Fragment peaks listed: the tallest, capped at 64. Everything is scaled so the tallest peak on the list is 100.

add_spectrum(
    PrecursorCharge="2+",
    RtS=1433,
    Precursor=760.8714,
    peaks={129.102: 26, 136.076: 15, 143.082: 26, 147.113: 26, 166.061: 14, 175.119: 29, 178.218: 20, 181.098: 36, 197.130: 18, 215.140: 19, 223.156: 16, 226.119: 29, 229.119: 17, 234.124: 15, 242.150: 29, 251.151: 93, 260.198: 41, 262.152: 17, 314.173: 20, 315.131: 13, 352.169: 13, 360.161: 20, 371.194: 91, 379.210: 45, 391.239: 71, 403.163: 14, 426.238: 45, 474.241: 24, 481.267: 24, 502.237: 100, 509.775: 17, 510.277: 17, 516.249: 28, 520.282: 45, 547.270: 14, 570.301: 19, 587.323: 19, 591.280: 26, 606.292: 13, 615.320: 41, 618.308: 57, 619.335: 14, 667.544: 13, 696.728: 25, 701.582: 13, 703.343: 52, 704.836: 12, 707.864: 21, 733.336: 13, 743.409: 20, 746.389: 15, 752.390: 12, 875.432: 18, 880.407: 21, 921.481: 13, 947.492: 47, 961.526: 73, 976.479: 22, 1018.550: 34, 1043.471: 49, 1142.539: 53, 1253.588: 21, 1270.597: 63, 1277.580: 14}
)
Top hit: LHQVYFDAPTC(+71.04)R
Match probability: 70%
Could also be: none found
Fragment ions:
imm(Y)	136.08
y1	175.12
a2	223.16
b2	251.15
b3	379.21
y4	547.27
y5	618.31
y6	733.34
y7	880.41
y8	1043.47
y9	1142.54
y10	1270.60

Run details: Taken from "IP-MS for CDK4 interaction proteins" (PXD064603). Derived from Homo sapiens. Sample details: strain: HEK-293T; material: cells; genotype: Flag empty vector; treatment: anti-Flag immunoprecipitation; time: 48 h after transfection; extract: Flag M2-agarose pull-down, SDS-PAGE. Cleavage enzyme: trypsin. Instrument: Orbitrap Fusion Lumos, HCD.